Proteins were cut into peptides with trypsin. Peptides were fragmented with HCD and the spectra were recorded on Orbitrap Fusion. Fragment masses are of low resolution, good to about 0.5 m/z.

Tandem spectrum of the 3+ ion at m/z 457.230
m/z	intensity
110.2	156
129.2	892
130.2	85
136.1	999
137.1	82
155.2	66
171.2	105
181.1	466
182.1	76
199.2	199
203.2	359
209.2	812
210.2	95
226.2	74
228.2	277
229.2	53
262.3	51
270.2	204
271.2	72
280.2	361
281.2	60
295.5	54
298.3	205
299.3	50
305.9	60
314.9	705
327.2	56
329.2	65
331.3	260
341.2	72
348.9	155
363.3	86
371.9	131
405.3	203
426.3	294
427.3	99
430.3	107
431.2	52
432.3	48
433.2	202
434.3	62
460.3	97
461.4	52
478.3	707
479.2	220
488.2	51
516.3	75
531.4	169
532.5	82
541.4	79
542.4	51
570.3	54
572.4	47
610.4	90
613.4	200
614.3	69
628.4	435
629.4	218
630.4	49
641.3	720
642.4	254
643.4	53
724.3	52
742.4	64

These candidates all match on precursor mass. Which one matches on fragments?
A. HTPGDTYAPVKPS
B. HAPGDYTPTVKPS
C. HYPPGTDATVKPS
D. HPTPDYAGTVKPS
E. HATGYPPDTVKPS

B. In terms of matched b and y ions, the counts are 4 for A, 15 for B, 6 for C, 5 for D and 8 for E.

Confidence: 99%
Marked peaks: 203.2 [y2] | 331.3 [y3] | 430.3 [y4] | 531.4 [y5] | 628.4 [y6] | 314.9 [y6++] | 209.2 [b2] | 363.3 [b4] | 478.3 [b5] | 641.3 [b6] | 742.4 [b7] | 371.9 [b7++] | 610.4 [y6-H2O] | 460.3 [b5-H2O] | 724.3 [b7-H2O] | 181.1 [a2] | 136.1 [immonium Y] | 479.2 [b5 M+1] | 629.4 [y6 M+1] | 642.4 [b6 M+1]